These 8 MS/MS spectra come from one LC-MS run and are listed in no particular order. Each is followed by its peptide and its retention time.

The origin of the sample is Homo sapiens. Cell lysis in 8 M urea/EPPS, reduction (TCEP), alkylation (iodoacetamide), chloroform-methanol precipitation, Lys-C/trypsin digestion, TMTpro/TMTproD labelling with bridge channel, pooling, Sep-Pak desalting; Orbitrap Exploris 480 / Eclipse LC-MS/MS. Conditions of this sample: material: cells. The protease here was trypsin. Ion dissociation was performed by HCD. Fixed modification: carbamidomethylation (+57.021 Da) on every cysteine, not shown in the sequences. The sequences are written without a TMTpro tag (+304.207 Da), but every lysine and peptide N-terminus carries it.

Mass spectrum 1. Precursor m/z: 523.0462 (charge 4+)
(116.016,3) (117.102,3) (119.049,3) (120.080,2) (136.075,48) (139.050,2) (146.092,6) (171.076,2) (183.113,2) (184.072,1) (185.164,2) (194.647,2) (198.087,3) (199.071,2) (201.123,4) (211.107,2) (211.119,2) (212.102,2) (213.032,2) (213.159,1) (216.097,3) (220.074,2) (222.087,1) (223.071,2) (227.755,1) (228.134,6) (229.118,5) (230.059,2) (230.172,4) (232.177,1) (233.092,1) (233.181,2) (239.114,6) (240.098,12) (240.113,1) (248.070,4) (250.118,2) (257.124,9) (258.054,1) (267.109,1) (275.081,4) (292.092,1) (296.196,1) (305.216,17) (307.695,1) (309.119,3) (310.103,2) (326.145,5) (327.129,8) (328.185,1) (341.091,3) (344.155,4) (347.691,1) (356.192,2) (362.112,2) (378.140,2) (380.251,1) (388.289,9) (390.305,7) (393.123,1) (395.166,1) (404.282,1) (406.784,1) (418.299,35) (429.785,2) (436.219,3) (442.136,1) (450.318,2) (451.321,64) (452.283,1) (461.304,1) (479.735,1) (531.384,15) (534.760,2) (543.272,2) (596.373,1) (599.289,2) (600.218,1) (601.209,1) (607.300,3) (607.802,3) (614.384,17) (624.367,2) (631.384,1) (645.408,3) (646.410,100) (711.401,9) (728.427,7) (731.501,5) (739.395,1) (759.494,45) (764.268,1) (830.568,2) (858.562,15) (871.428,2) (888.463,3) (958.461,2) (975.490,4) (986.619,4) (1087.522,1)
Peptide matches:
#1 LLDLVQQSCNYK - 0.99
Fragment annotation:
- immonium Y, 136.075
- int. LV-28, 185.164
- int. QS-18, 198.087
- int. LD-28, 201.123
- int. LV, 213.159
- int. QS, 216.097
- int. SC-28, 220.074
- int. VQ, 228.134
- int. LD, 229.118
- int. SC-18, 230.059
- int. SC, 248.070
- int. QQ, 257.124
- int. CN, 275.081
- cleaved tag, 305.216
- y2^2, 307.695
- int. QQS-18, 326.145
- int. DLV, 328.185
- int. QQS, 344.155
- int. VQQ, 356.192
- int. SCN, 362.112
- a1, 390.305
- b1, 418.299
- y4-17^2, 436.219
- y1, 451.321
- y5-17^2, 479.735
- b2, 531.384
- y6-18^2, 543.272
- y2-18, 596.373
- y7-18^2, 607.300
- y7-18^2 M+1, 607.802
- y2, 614.384
- b3, 646.410
- y3-17, 711.401
- y3, 728.427
- a4, 731.501
- b4, 759.494
- a5, 830.568
- b5, 858.562
- y4-17, 871.428
- y4, 888.463
- y5-17, 958.461
- y5, 975.490
- b6, 986.619
Recorded at 81.3 min

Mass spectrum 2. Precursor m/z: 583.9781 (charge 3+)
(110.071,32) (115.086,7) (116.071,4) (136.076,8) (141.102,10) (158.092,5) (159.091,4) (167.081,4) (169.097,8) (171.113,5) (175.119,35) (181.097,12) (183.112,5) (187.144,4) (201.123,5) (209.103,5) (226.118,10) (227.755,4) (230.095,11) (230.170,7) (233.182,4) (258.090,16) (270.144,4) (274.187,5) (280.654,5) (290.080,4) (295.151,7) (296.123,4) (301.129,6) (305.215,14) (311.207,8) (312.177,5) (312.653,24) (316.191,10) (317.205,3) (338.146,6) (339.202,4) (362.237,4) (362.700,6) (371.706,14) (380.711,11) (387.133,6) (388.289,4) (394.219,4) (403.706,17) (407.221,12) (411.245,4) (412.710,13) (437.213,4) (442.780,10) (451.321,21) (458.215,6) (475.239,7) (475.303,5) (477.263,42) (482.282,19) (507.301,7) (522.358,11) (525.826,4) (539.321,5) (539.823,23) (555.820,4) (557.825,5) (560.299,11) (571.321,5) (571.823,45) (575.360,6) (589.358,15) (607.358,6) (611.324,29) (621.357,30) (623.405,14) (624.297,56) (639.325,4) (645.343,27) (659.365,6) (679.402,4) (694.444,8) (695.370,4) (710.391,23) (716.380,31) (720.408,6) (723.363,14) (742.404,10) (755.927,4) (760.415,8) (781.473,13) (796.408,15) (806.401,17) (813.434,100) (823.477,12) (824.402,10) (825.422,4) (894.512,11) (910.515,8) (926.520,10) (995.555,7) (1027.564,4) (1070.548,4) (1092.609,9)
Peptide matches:
#1 GDM[Oxidation]VTLPAGIYHR - 0.99
Fragment annotation:
- immonium H, 110.071
- immonium Y, 136.076
- y1-17, 158.092
- y1, 175.119
- int. PAG, 226.118
- y2-17, 295.151
- cleaved tag, 305.215
- y2, 312.177
- int. LPAG, 339.202
- b1, 362.237
- y7^2, 407.221
- y3-17, 458.215
- y3, 475.239
- b2, 477.263
- b3-64, 560.299
- b3, 624.297
- int. PAGIYH, 639.325
- y5, 645.343
- b4-64, 659.365
- a4, 695.370
- y6, 716.380
- b4, 723.363
- b5-64, 760.415
- y7-17, 796.408
- b5-18, 806.401
- y7, 813.434
- y8, 926.520
- y9, 1027.564
Recorded at 42.0 min

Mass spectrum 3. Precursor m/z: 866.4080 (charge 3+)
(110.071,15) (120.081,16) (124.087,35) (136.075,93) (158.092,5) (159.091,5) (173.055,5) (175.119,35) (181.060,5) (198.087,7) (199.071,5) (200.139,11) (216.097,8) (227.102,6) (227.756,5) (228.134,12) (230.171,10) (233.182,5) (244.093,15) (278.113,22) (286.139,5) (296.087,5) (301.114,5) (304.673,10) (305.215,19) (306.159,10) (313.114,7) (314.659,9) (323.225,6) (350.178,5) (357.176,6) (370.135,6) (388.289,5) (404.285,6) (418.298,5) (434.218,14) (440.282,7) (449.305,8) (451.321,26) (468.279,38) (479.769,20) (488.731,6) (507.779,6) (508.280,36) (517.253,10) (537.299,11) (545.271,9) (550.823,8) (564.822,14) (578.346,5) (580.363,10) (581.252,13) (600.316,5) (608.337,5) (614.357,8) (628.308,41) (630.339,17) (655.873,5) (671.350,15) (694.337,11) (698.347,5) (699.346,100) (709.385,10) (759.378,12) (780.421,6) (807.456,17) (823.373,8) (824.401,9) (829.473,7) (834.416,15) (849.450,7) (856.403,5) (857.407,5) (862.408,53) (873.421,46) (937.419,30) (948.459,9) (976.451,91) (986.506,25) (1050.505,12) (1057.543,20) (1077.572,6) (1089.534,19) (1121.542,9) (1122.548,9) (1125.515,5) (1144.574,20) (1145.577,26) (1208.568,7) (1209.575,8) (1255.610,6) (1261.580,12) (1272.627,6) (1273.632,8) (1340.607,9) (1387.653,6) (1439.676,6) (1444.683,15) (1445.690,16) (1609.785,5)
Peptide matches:
#1 YCAYNIGDQSAINELM[Oxidation]QMR - 0.99
Fragment annotation:
- immonium Y, 136.075
- y1-17, 158.092
- int. GD, 173.055
- y1, 175.119
- int. QS-18, 198.087
- int. NI-28, 200.139
- int. QS, 216.097
- int. NI, 228.134
- int. DQ, 244.093
- int. YN, 278.113
- int. IGD, 286.139
- int. GDQ, 301.114
- cleaved tag, 305.215
- y2, 306.159
- int. INE, 357.176
- y3, 434.218
- a1, 440.282
- b1, 468.279
- y4-64, 517.253
- y4, 581.252
- a2, 600.316
- b2, 628.308
- y5-64, 630.339
- a3, 671.350
- y5, 694.337
- b3, 699.346
- y6-64, 759.378
- y6, 823.373
- a4, 834.416
- b4, 862.408
- y7-64, 873.421
- y7, 937.419
- a5, 948.459
- b5, 976.451
- y8-64, 986.506
- y8, 1050.505
- y9-64, 1057.543
- b6, 1089.534
- y9, 1121.542
- y9 M+1, 1122.548
- y10-64, 1144.574
- y10-64 M+1, 1145.577
- y10, 1208.568
- y10 M+1, 1209.575
- b8, 1261.580
- y11-64, 1272.627
- y11-64 M+1, 1273.632
- y12-64, 1387.653
- y13-64, 1444.683
- y13-64 M+1, 1445.690
Recorded at 72.3 min

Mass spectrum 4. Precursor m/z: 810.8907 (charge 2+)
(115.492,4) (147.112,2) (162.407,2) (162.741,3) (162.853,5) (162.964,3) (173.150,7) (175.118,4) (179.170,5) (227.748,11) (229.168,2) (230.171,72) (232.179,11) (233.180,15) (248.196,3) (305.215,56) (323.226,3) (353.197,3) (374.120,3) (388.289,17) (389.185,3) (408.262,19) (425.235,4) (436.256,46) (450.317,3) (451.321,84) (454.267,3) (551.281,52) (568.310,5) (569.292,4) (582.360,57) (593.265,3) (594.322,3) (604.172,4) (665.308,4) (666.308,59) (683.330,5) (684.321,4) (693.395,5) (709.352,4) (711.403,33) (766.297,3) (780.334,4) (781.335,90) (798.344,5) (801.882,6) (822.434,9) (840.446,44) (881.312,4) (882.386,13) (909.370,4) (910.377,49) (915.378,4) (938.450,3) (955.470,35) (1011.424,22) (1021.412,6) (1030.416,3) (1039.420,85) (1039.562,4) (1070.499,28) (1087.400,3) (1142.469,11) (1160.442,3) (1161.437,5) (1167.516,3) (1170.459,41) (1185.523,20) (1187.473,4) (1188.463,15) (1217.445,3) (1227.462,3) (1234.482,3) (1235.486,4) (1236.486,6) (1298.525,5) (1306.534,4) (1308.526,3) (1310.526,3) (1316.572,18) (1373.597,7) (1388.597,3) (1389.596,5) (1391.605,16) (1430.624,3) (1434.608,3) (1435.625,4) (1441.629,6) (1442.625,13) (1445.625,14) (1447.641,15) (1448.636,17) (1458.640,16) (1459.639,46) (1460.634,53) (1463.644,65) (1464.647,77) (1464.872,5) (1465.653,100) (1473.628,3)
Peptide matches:
#1 MDDDEEMK - 0.99
Fragment annotation:
- cleaved tag, 305.215
- int. DEE, 374.120
- a1, 408.262
- b1, 436.256
- y1, 451.321
- b2, 551.281
- y2, 582.360
- y7^2, 593.265
- b3, 666.308
- y3-18, 693.395
- y3, 711.403
- b4, 781.335
- precursor-18^2, 801.882
- y4-18, 822.434
- y4, 840.446
- a5, 882.386
- b5, 910.377
- y5-17, 938.450
- y5, 955.470
- a6, 1011.424
- b6-18, 1021.412
- b6, 1039.420
- y6, 1070.499
- a7, 1142.469
- y7-18, 1167.516
- b7, 1170.459
- y7, 1185.523
Recorded at 25.1 min

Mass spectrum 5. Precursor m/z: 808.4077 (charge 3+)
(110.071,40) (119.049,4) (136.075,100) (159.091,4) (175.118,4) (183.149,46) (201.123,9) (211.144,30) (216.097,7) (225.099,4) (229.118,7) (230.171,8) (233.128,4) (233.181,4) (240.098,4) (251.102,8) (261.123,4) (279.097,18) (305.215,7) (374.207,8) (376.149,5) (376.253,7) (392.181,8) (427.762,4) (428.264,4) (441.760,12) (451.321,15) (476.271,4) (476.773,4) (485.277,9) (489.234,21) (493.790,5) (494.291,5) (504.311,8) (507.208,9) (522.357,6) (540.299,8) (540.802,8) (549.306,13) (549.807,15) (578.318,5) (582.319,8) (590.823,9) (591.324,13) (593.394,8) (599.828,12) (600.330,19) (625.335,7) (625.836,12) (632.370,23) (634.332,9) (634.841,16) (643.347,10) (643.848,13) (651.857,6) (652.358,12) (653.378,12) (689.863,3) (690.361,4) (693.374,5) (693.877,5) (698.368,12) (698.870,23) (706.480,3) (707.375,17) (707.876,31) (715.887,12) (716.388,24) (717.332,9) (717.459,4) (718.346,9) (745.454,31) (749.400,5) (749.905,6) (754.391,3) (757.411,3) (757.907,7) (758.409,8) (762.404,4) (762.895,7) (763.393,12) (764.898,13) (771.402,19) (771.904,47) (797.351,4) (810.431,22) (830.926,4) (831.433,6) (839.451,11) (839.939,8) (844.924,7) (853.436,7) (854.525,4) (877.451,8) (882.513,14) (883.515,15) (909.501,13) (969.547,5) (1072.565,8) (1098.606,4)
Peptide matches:
#1 NYLDVYPYDHWSDK - 0.98
Fragment annotation:
- immonium H, 110.071
- immonium Y, 136.075
- immonium W, 159.091
- cleaved tag, 305.215
- int. PYD, 376.149
- int. YLD, 392.181
- y1, 451.321
- b2, 582.319
- y3, 653.378
- b4, 810.431
- y4, 839.451
- b5, 909.501
- b6, 1072.565
Recorded at 66.0 min

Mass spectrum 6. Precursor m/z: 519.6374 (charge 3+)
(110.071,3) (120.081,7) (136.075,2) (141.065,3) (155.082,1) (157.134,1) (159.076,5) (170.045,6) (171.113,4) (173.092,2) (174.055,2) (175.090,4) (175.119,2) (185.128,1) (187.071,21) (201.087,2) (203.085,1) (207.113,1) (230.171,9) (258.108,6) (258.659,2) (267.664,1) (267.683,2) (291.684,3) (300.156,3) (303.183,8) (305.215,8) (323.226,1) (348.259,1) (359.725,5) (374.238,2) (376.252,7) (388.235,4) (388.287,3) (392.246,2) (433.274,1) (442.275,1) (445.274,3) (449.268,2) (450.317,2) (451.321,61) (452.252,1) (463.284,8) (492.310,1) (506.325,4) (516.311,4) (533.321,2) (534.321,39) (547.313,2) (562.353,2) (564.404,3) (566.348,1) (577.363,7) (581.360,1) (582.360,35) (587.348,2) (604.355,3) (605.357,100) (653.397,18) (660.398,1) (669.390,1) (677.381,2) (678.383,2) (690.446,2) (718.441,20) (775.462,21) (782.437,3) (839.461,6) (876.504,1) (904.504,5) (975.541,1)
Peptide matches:
#1 ASAALGEAMK - 0.99
Fragment annotation:
- int. SA-18, 141.065
- int. AL-28, 157.134
- int. SA, 159.076
- int. LG, 171.113
- int. EA-28, 173.092
- int. AM-28, 175.090
- int. AL, 185.128
- int. GE, 187.071
- int. EA, 201.087
- int. AM, 203.085
- int. GEA, 258.108
- y2^2, 291.684
- int. LGE, 300.156
- cleaved tag, 305.215
- a1, 348.259
- b1, 376.252
- b2-18, 445.274
- y1, 451.321
- b2, 463.284
- a3, 506.325
- b3-18, 516.311
- b3, 534.321
- a4, 577.363
- y2, 582.360
- b4-18, 587.348
- b4, 605.357
- y3, 653.397
- a5, 690.446
- b5, 718.441
- b6, 775.462
- y4, 782.437
- y5, 839.461
- b7, 904.504
- b8, 975.541
Recorded at 40.5 min

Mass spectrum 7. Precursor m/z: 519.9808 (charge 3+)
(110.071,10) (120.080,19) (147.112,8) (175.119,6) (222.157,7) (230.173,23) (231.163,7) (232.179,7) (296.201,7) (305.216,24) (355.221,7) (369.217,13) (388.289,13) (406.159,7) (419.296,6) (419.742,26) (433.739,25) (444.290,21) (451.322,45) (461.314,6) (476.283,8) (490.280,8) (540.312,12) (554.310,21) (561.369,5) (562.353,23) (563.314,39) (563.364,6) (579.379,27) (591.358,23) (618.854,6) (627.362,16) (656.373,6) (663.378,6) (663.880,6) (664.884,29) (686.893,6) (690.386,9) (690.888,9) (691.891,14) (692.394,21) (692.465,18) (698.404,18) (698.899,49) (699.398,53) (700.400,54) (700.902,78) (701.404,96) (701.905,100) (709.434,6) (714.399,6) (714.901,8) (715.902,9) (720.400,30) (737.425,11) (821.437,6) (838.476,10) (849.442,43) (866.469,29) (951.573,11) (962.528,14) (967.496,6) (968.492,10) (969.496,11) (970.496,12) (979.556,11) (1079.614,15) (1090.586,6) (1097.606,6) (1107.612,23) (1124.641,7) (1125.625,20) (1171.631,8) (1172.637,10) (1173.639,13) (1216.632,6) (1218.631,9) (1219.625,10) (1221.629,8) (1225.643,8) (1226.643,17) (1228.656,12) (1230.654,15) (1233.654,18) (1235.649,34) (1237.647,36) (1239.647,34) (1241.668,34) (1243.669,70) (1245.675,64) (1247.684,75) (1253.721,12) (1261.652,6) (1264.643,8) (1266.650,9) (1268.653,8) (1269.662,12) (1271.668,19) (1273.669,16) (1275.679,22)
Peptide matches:
#1 RFEELQK - 0.98
Fragment annotation:
- immonium F, 120.080
- b1^2, 231.163
- cleaved tag, 305.216
- b3^2, 369.217
- int. FEE, 406.159
- b4^2, 433.739
- y1, 451.322
- b1, 461.314
- b5^2, 490.280
- y6-18^2, 540.312
- b6^2, 554.310
- y2-18, 561.369
- y2-17, 562.353
- y2, 579.379
- b2-17, 591.358
- y3, 692.465
- a3, 709.434
- b3-17, 720.400
- b3, 737.425
- a4, 838.476
- b4-17, 849.442
- b4, 866.469
- b5-17, 962.528
- b5, 979.556
- y6-18, 1079.614
- b6-17, 1090.586
- y6, 1097.606
- b6, 1107.612
Recorded at 29.2 min

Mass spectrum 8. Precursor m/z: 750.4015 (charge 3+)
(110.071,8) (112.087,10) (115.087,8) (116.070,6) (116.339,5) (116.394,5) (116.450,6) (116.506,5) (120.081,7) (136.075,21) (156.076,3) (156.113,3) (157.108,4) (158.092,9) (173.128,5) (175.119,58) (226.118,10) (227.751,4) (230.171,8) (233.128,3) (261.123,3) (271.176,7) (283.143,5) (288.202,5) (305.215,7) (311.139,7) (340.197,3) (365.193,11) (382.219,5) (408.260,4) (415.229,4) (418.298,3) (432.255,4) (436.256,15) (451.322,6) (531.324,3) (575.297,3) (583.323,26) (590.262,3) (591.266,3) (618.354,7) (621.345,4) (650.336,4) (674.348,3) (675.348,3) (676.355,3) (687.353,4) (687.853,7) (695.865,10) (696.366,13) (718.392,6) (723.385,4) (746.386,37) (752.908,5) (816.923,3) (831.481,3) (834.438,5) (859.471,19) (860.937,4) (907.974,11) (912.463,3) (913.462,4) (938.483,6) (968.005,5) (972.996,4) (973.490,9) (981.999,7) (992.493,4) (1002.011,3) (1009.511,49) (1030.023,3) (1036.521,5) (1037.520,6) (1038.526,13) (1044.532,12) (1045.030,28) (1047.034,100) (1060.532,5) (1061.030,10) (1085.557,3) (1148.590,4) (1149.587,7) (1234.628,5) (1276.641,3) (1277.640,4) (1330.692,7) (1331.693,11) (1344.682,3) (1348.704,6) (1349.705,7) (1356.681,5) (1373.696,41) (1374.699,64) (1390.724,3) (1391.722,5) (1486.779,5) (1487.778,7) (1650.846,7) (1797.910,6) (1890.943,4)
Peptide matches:
#1 MFYIPQRPYMSVGSLR - 0.99
Fragment annotation:
- immonium R-17, 112.087
- immonium F, 120.081
- immonium Y, 136.075
- y1-18, 157.108
- y1-17, 158.092
- y1, 175.119
- y2-17, 271.176
- y2, 288.202
- cleaved tag, 305.215
- int. PQR, 382.219
- a1, 408.260
- y4-17, 415.229
- y4, 432.255
- b1, 436.256
- y5, 531.324
- b2, 583.323
- y6, 618.354
- y12-17^2, 687.353
- y12-17^2 M+1, 687.853
- y12^2, 695.865
- y12^2 M+1, 696.366
- a3, 718.392
- b3, 746.386
- b4, 859.471
- y8, 912.463
- y9-17, 992.493
- y9, 1009.511
- y10-17, 1148.590
- y11-17, 1276.641
- y11-17 M+1, 1277.640
- y12-17, 1373.696
- y12-17 M+1, 1374.699
- y12, 1390.724
- y13-17, 1486.779
- y13-17 M+1, 1487.778
Recorded at 77.4 min